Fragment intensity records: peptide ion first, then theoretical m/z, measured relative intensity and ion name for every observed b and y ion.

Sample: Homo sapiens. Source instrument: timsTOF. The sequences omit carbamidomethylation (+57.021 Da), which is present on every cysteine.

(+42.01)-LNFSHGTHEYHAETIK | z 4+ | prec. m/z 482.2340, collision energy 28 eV
- m/z = 260.197 i = 106 id = y(2)
- m/z = 270.145 i = 118 id = b(2)
- m/z = 349.695 i = 173 id = y(6)++
- m/z = 361.245 i = 196 id = y(3)
- m/z = 417.213 i = 93 id = b(3)
- m/z = 431.227 i = 199 id = y(7)++
- m/z = 468.720 i = 369 id = b(8)++
- m/z = 490.287 i = 124 id = y(4)
- m/z = 495.748 i = 147 id = y(8)++
- m/z = 504.245 i = 953 id = b(4)
- m/z = 533.241 i = 401 id = b(9)++
- m/z = 561.324 i = 327 id = y(5)
- m/z = 564.278 i = 179 id = y(9)++
- m/z = 614.773 i = 179 id = b(10)++
- m/z = 614.801 i = 133 id = y(10)++
- m/z = 643.312 i = 147 id = y(11)++
- m/z = 683.302 i = 133 id = b(11)++
- m/z = 698.326 i = 223 id = b(6)
- m/z = 698.383 i = 306 id = y(6)
- m/z = 711.842 i = 579 id = y(12)++
- m/z = 718.821 i = 90 id = b(12)++
- m/z = 755.358 i = 999 id = y(13)++
- m/z = 783.342 i = 187 id = b(13)++
- m/z = 799.373 i = 115 id = b(7)
- m/z = 828.892 i = 130 id = y(14)++
- m/z = 833.866 i = 173 id = b(14)++
- m/z = 861.446 i = 346 id = y(7)
- m/z = 936.432 i = 89 id = b(8)
- m/z = 990.489 i = 363 id = y(8)
- m/z = 1065.475 i = 156 id = b(9)
- m/z = 1127.548 i = 54 id = y(9)
- m/z = 1285.617 i = 99 id = y(11)

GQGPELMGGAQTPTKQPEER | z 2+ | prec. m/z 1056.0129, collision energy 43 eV
- m/z = 530.257 i = 394 id = y(4)
- m/z = 582.288 i = 303 id = b(6)
- m/z = 658.315 i = 560 id = y(5)
- m/z = 713.329 i = 999 id = b(7)
- m/z = 786.410 i = 462 id = y(6)
- m/z = 984.511 i = 394 id = y(8)
- m/z = 1398.697 i = 394 id = y(13)

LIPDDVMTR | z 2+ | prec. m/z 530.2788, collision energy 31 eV
- m/z = 407.207 i = 143 id = y(3)
- m/z = 506.276 i = 205 id = y(4)
- m/z = 621.302 i = 215 id = y(5)
- m/z = 736.329 i = 730 id = y(6)
- m/z = 833.382 i = 999 id = y(7)
- m/z = 946.466 i = 139 id = y(8)

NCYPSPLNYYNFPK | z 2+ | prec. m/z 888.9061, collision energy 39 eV
- m/z = 275.081 i = 230 id = b(2)
- m/z = 438.144 i = 999 id = b(3)
- m/z = 505.277 i = 149 id = y(4)
- m/z = 535.197 i = 427 id = b(4)
- m/z = 622.229 i = 389 id = b(5)
- m/z = 668.340 i = 598 id = y(5)
- m/z = 719.282 i = 107 id = b(6)
- m/z = 831.404 i = 260 id = y(6)
- m/z = 832.366 i = 354 id = b(7)
- m/z = 945.446 i = 149 id = y(7)
- m/z = 1109.472 i = 175 id = b(9)
- m/z = 1155.583 i = 401 id = y(9)
- m/z = 1242.615 i = 359 id = y(10)
- m/z = 1339.668 i = 517 id = y(11)

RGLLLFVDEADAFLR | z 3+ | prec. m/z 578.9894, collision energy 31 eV
- m/z = 288.203 i = 479 id = y(2)
- m/z = 350.729 i = 555 id = b(6)++
- m/z = 435.271 i = 290 id = y(3)
- m/z = 440.298 i = 337 id = b(4)
- m/z = 506.309 i = 375 id = y(4)
- m/z = 553.382 i = 507 id = b(5)
- m/z = 621.336 i = 164 id = y(5)
- m/z = 692.373 i = 867 id = y(6)
- m/z = 700.450 i = 785 id = b(6)
- m/z = 761.419 i = 230 id = y(13)++
- m/z = 799.519 i = 328 id = b(7)
- m/z = 821.415 i = 132 id = y(7)
- m/z = 914.546 i = 117 id = b(8)
- m/z = 936.442 i = 999 id = y(8)
- m/z = 1035.510 i = 331 id = y(9)
- m/z = 1114.625 i = 142 id = b(10)
- m/z = 1182.579 i = 79 id = y(10)

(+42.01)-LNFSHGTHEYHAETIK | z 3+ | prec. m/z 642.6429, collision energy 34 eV
- m/z = 260.197 i = 202 id = y(2)
- m/z = 270.145 i = 405 id = b(2)
- m/z = 349.695 i = 320 id = y(6)++
- m/z = 361.245 i = 486 id = y(3)
- m/z = 400.190 i = 328 id = b(7)++
- m/z = 417.213 i = 92 id = b(3)
- m/z = 431.227 i = 138 id = y(7)++
- m/z = 468.720 i = 208 id = b(8)++
- m/z = 490.287 i = 371 id = y(4)
- m/z = 495.748 i = 195 id = y(8)++
- m/z = 504.245 i = 167 id = b(4)
- m/z = 533.241 i = 440 id = b(9)++
- m/z = 561.324 i = 562 id = y(5)
- m/z = 564.278 i = 344 id = y(9)++
- m/z = 614.773 i = 292 id = b(10)++
- m/z = 614.801 i = 130 id = y(10)++
- m/z = 641.304 i = 156 id = b(5)
- m/z = 643.312 i = 999 id = y(11)++
- m/z = 683.302 i = 72 id = b(11)++
- m/z = 698.326 i = 154 id = b(6)
- m/z = 698.383 i = 659 id = y(6)
- m/z = 711.842 i = 845 id = y(12)++
- m/z = 718.821 i = 89 id = b(12)++
- m/z = 755.358 i = 715 id = y(13)++
- m/z = 783.342 i = 320 id = b(13)++
- m/z = 799.373 i = 92 id = b(7)
- m/z = 828.892 i = 738 id = y(14)++
- m/z = 833.866 i = 113 id = b(14)++
- m/z = 861.446 i = 436 id = y(7)
- m/z = 885.913 i = 902 id = y(15)++
- m/z = 890.408 i = 184 id = b(15)++
- m/z = 936.432 i = 156 id = b(8)
- m/z = 990.489 i = 202 id = y(8)
- m/z = 1065.475 i = 262 id = b(9)
- m/z = 1127.548 i = 118 id = y(9)
- m/z = 1228.538 i = 248 id = b(10)
- m/z = 1228.596 i = 51 id = y(10)
- m/z = 1285.617 i = 130 id = y(11)
- m/z = 1422.676 i = 82 id = y(12)

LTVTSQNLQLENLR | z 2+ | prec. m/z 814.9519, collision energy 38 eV
- m/z = 215.139 i = 805 id = b(2)
- m/z = 288.203 i = 546 id = y(2)
- m/z = 314.207 i = 623 id = b(3)
- m/z = 402.246 i = 940 id = y(3)
- m/z = 415.255 i = 165 id = b(4)
- m/z = 531.289 i = 999 id = y(4)
- m/z = 630.346 i = 646 id = b(6)
- m/z = 644.373 i = 300 id = y(5)
- m/z = 744.389 i = 723 id = b(7)
- m/z = 772.431 i = 182 id = y(6)
- m/z = 857.473 i = 417 id = b(8)
- m/z = 885.515 i = 235 id = y(7)
- m/z = 985.531 i = 206 id = b(9)
- m/z = 999.558 i = 511 id = y(8)
- m/z = 1098.615 i = 212 id = b(10)
- m/z = 1127.617 i = 359 id = y(9)
- m/z = 1214.649 i = 764 id = y(10)
- m/z = 1227.658 i = 452 id = b(11)
- m/z = 1315.696 i = 588 id = y(11)
- m/z = 1414.765 i = 235 id = y(12)

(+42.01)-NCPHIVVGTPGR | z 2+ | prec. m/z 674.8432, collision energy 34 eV
- m/z = 317.091 i = 507 id = b(2)
- m/z = 414.144 i = 614 id = b(3)
- m/z = 487.262 i = 549 id = y(5)
- m/z = 551.203 i = 999 id = b(4)
- m/z = 586.331 i = 421 id = y(6)
- m/z = 664.287 i = 428 id = b(5)
- m/z = 685.399 i = 749 id = y(7)
- m/z = 763.356 i = 621 id = b(6)
- m/z = 798.483 i = 314 id = y(8)
- m/z = 862.424 i = 385 id = b(7)
- m/z = 919.445 i = 235 id = b(8)
- m/z = 1020.493 i = 243 id = b(9)
- m/z = 1032.595 i = 385 id = y(10)

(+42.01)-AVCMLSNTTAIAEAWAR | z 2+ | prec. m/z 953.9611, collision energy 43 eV
- m/z = 213.123 i = 606 id = b(2)
- m/z = 246.156 i = 445 id = y(2)
- m/z = 373.154 i = 501 id = b(3)
- m/z = 432.235 i = 381 id = y(3)
- m/z = 503.272 i = 173 id = y(4)
- m/z = 504.194 i = 654 id = b(4)
- m/z = 617.279 i = 538 id = b(5)
- m/z = 632.315 i = 521 id = y(5)
- m/z = 703.352 i = 999 id = y(6)
- m/z = 704.311 i = 293 id = b(6)
- m/z = 816.436 i = 285 id = y(7)
- m/z = 818.354 i = 140 id = b(7)
- m/z = 887.473 i = 317 id = y(8)
- m/z = 919.401 i = 590 id = b(8)
- m/z = 988.521 i = 365 id = y(9)
- m/z = 1020.449 i = 124 id = b(9)
- m/z = 1089.569 i = 377 id = y(10)
- m/z = 1203.612 i = 301 id = y(11)
- m/z = 1204.570 i = 345 id = b(11)
- m/z = 1275.607 i = 140 id = b(12)
- m/z = 1290.644 i = 493 id = y(12)
- m/z = 1403.728 i = 185 id = y(13)
- m/z = 1534.768 i = 381 id = y(14)